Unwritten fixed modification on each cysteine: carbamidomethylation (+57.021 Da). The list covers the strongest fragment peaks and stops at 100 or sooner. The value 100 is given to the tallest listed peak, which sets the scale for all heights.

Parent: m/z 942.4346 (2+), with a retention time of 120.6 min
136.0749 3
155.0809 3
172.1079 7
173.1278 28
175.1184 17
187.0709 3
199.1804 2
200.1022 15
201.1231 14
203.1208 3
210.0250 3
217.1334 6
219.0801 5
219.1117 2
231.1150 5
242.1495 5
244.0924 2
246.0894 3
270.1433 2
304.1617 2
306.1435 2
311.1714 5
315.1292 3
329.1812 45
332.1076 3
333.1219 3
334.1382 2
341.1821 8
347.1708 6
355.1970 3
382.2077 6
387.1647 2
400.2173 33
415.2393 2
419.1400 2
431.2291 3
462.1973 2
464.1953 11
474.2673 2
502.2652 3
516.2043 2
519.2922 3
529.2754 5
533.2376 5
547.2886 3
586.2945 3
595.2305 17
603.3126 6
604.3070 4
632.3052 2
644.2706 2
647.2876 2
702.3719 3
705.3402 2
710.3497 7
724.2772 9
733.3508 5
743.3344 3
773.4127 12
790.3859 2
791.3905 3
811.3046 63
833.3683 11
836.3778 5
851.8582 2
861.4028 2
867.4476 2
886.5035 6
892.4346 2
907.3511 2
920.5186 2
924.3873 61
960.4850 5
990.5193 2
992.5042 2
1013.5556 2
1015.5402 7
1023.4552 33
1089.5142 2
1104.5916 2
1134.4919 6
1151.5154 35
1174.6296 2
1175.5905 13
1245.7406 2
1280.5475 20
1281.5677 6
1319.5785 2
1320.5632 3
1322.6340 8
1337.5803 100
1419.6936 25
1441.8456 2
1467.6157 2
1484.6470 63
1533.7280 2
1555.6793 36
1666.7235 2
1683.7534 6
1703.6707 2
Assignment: SIQAFGEQVISEMCER
Probability: 0.99
PTMs: only the fixed ones; Chemical formula: C78H126N22O28S2; Theoretical neutral mass: 1882.8553 Da; Error: -0.4 ppm; Intensity explained: 76%; Bonds covered: 14 of 15; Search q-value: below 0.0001; Protein's organism: Pseudomonas aeruginosa; Observed mass: 1882.855 Da; Stretches of unproven order: S1-I2
Ions assigned: y1 (175.12); y2 (304.16); y3 (464.20); y4 (595.23); y5 (724.28); y6 (811.30); y7 (924.39); y8 (1023.46); y9 (1151.52); y10 (1280.55); y11 (1337.58); y12 (1484.65); y13 (1555.68); y14 (1683.75); b2 (201.12); b3 (329.18); b4 (400.22); b5 (547.29); b6 (604.31); b7 (733.35); b8 (861.40); b9 (960.49); y9-NH3 (1134.49); y11-H2O (1319.58); y11-NH3 (1320.56); y12-NH3 (1467.62); y14-NH3 (1666.72); y14-H2O 2+ (833.37); b3-H2O (311.17); b4-H2O (382.21); b5-H2O (529.28); b6-H2O (586.29); a2 (173.13); a5 (519.29); internal-QA-CO (172.11); internal-GE (187.07); internal-QA (200.10); internal-AF (219.11); internal-IQ (242.15); internal-GEQ (315.13); internal-FGE (334.14); internal-QAF (347.17); internal-FGEQ (462.20)

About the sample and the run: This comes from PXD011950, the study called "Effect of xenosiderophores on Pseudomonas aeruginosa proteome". Sample: Pseudomonas aeruginosa PAO1. Experimental condition: strain: PAO1; material: cell lysate; medium: iron-starvation medium. The enzyme used for digestion was trypsin. Spectrometer: Q Exactive.